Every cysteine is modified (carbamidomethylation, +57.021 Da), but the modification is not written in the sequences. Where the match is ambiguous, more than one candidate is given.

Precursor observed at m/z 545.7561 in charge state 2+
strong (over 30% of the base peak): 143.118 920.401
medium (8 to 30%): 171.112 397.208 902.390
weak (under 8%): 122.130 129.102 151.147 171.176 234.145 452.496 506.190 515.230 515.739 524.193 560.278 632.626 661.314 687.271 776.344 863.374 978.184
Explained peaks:
y2+ +SK 234.145
y3+ +Y 397.208
y4+ +Y 560.278
y5+ +T 661.314
y6+ +D 776.344
y7+ +S 863.374
y8+ +G 920.401
b2+ +AV 171.112
y1-H2O+ 129.102
y8-H2O+ 902.390
a2+ 143.118
Potential peptides:
1. AVGSDTYYSK: secure, 99%
Modifications: none
Formula: C48H71N11O18
Calculated monoisotopic mass: 1089.4979 Da
Precursor error: -0.2 ppm
Share of listed intensity explained: 91%
Cleavages seen: 7 of 9
Protein match: Plexin A3 (LOC113496157, A0A7E5VSG2)
Taxon: Trichoplusia ni
Order taken from the database: A1-V2, S9-K10

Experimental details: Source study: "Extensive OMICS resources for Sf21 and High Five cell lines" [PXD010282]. Organisms in this study: Spodoptera frugiperda and Trichoplusia ni. Recorded for this sample: strain: High Five; material: cells; extract: tryptic peptides, high pH reversed-phase prefractionated; method: MaxQuant Andromeda peak list, HCD FTMS. Enzyme: trypsin. Multiply charged fragments may be listed at their singly charged m/z, since the data were charge-deconvoluted.